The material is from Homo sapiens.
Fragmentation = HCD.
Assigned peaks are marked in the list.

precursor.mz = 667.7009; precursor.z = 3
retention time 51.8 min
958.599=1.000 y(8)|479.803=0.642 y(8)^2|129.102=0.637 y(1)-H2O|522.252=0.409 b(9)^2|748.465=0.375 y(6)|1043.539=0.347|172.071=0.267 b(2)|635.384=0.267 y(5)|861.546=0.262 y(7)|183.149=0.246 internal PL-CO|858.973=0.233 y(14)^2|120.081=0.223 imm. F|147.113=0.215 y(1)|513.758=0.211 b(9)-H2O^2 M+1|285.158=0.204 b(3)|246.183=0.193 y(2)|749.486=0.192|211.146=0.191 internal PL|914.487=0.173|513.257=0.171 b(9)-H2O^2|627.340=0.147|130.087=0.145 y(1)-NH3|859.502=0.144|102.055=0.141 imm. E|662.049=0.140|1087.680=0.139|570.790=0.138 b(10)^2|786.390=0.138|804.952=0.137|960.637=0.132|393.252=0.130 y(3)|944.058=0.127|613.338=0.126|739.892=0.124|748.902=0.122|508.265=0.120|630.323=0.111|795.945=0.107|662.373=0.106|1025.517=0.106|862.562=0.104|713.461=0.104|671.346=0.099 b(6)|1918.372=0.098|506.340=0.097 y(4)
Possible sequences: {"NGLKEEDKEPLIELFVK": "99%"}
Bond coverage: 11 of 16
Order not shown by the fragments: N1-G2, K4-E6, D7-E9